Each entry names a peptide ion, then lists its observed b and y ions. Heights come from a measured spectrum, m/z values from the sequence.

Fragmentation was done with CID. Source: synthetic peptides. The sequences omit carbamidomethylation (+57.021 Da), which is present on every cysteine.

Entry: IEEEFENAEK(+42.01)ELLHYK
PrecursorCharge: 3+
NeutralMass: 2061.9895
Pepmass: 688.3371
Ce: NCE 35
mz_array: [243.134,372.177,447.235,501.219,560.319,643.841,708.362,781.896,846.417,910.939,975.460]
intensity_array: [8,1,1,2,1,3,4,11,12,100,20]
label: ["b2","b3","y3","b4","y4","y10++","y11++","y12++","y13++","y14++","y15++"]

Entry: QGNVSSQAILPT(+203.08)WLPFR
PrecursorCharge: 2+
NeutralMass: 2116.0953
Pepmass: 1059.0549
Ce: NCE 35
mz_array: [399.199,419.240,486.231,532.324,573.263,701.321,718.404,772.358,772.927,816.443,885.442,998.527,1022.531,1119.583,1232.667,1345.751,1399.706,1416.789,1544.847,1585.786,1631.879,1698.870,1718.911]
intensity_array: [3,33,2,22,1,8,8,5,3,1,36,72,1,100,65,18,4,18,6,2,3,5,2]
label: ["b4","y3","b5","y4","b6","b7","y5","b8","y11++","y12++","b9","b10","y6","y7","y8","y9","b12","y10","y11","b13","y12","b14","y13"]

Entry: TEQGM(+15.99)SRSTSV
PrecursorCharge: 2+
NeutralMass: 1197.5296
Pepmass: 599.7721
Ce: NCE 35
mz_array: [205.118,231.098,306.166,359.156,393.198,403.677,416.178,420.698,484.727,497.717,541.233,549.299,563.213,636.331,650.245,783.367,806.346,840.388,893.378,968.447,994.426,1081.458]
intensity_array: [19,16,3,10,6,3,4,4,100,19,33,29,19,23,2,14,17,52,9,36,38,2]
label: ["y2","b2","y3","b3","y4","b7++","b4","y8++","y9++","b9++","b10++","y5","b5","y6","b6","y7","b7","y8","b8","y9","b9","b10"]

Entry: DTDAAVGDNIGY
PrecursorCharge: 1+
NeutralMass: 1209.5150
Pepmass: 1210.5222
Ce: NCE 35
mz_array: [474.183,573.251,630.273,638.278,737.346,745.300,808.384,859.343,879.421,972.427,994.448,1029.448]
intensity_array: [3,9,3,10,17,5,9,9,3,100,6,23]
label: ["b5","b6","b7","y6","y7","b8","y8","b9","y9","b10","y10","b11"]

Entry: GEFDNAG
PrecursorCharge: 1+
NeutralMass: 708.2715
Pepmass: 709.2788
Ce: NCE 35
mz_array: [334.140,376.146,449.167,523.215,563.210,634.247]
intensity_array: [2,3,4,13,23,100]
label: ["b3","y4","b4","y5","b5","b6"]

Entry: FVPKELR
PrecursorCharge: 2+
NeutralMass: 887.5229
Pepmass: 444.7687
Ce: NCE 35
mz_array: [247.144,288.203,321.700,371.235,417.246,545.341,601.334,642.393]
intensity_array: [10,11,100,3,7,3,7,53]
label: ["b2","y2","y5++","y6++","y3","y4","b5","y5"]

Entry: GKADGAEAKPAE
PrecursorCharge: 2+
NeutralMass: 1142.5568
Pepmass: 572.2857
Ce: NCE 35
mz_array: [186.124,219.098,257.161,316.150,358.185,372.188,414.714,429.209,444.245,463.241,479.727,498.759,500.246,515.282,543.775,629.289,644.325,700.326,715.362,772.384,828.421,887.411,925.474,958.448,996.511]
intensity_array: [23,5,13,77,5,59,5,7,31,11,17,100,15,53,27,31,19,21,13,83,96,56,1,81,1]
label: ["b2","y2","b3","y3","y7++","b4","b9++","b5","y4","b10++","y10++","b11++","b6","y5","y11++","b7","y6","b8","y7","y8","b9","y9","b10","y10","b11"]

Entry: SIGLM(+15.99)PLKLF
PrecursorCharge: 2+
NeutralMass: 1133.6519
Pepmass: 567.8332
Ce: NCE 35
mz_array: [166.086,201.123,258.145,279.170,371.229,382.722,407.265,428.752,439.264,467.775,485.294,518.264,524.317,617.402,728.401,764.438,856.496,934.543,969.580]
intensity_array: [33,11,11,33,11,11,22,22,11,39,100,39,17,83,22,39,78,61,89]
label: ["y1","b2","b3","y2","b4","y6++","y3","b8++","y7++","y8++","b9++","b5","y9++","y5","b7","y6","b8","y8","b9"]

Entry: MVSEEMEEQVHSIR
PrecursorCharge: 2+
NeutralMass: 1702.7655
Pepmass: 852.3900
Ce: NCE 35
mz_array: [288.203,318.148,375.235,447.191,512.294,564.777,576.233,611.362,629.298,665.276,693.820,707.274,708.792,737.336,739.421,765.334,786.870,836.316,868.464,965.359,997.506,1093.418,1128.547,1192.486,1257.589,1329.545,1386.632,1416.577,1473.664,1529.661]
intensity_array: [5,2,39,2,82,4,7,37,8,2,12,5,1,100,41,1,14,11,45,8,50,18,51,25,24,43,5,9,17,9]
label: ["y2","b3","y3","b4","y4","y9++","b5","y5","y10++","b11++","y11++","b6","b12++","y12++","y6","b13++","y13++","b7","y7","b8","y8","b9","y9","b10","y10","b11","y11","b12","y12","b13"]

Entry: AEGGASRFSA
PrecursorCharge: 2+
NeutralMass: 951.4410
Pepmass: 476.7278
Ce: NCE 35
mz_array: [177.087,201.087,258.108,315.130,324.155,376.688,386.167,388.688,432.204,441.209,567.289,629.300,638.326,695.347,752.369,776.369,863.401]
intensity_array: [7,36,6,5,6,27,8,4,47,9,32,11,11,10,100,15,2]
label: ["y2","b2","b3","b4","y3","y8++","b5","b8++","b9++","y9++","y5","b7","y6","y7","y8","b8","b9"]

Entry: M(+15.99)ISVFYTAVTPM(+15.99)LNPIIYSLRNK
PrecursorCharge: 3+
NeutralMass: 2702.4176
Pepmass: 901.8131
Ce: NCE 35
mz_array: [261.156,348.159,447.227,503.806,530.341,552.332,594.296,609.354,617.373,665.896,739.413,757.359,780.436,787.940,838.464,858.407,887.998,893.520,923.516,929.444,974.040,1006.604,1028.512,1055.572,1103.657,1129.560,1178.640,1217.700,1222.156,1226.613,1279.163]
intensity_array: [3,2,3,1,2,2,6,3,4,2,5,5,6,50,50,7,46,6,23,4,52,1,4,62,3,100,22,3,73,1,3]
label: ["y2","b3","b4","y8++","y4","y9++","b5","y10++","y5","y11++","y12++","b6","y6","y13++","y14++","b7","y15++","y7","y16++","b8","y17++","y8","b9","y18++","y9","b10","y20++","y10","y21++","b11","b22++"]

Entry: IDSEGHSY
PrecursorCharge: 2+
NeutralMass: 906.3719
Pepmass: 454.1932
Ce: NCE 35
mz_array: [182.081,229.118,269.113,316.150,340.138,363.656,445.193,463.194,592.236,639.273,679.268,726.305,794.295]
intensity_array: [15,31,2,3,2,2,100,10,5,2,70,2,17]
label: ["y1","b2","y2","b3","y6++","b7++","b4","y4","y5","b6","y6","b7","y7"]

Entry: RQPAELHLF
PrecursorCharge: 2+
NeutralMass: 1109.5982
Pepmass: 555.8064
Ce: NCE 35
mz_array: [279.170,285.167,416.229,453.257,473.267,529.313,582.299,695.383,826.446,832.442]
intensity_array: [5,1,100,1,86,9,17,26,2,14]
label: ["y2","b2","y3","b4","b8++","y4","b5","b6","y7","b7"]

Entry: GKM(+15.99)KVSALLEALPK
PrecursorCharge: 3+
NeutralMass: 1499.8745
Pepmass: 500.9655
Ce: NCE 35
mz_array: [186.124,231.131,244.166,279.168,280.665,324.181,333.159,335.710,357.250,359.699,392.252,416.241,427.771,428.287,461.254,471.287,472.784,520.821,537.305,557.329,560.323,572.823,584.869,629.365,647.354,658.386,670.413,677.892,718.392,722.434,783.497,831.476,854.535,941.567,944.560,1040.635,1073.602]
intensity_array: [11,2,27,2,4,4,3,13,9,8,9,48,9,52,26,13,100,4,18,63,10,14,6,32,6,43,64,5,8,1,15,14,8,5,2,3,1]
label: ["b2","b4++","y2","y5++","b5++","b6++","b3","y6++","y3","b7++","y7++","b8++","y8++","y4","b4","y9++","b9++","y10++","b10++","y5","b5","b11++","y11++","b12++","b6","y12++","y6","b13++","b7","y13++","y7","b8","y8","y9","b9","y10","b10"]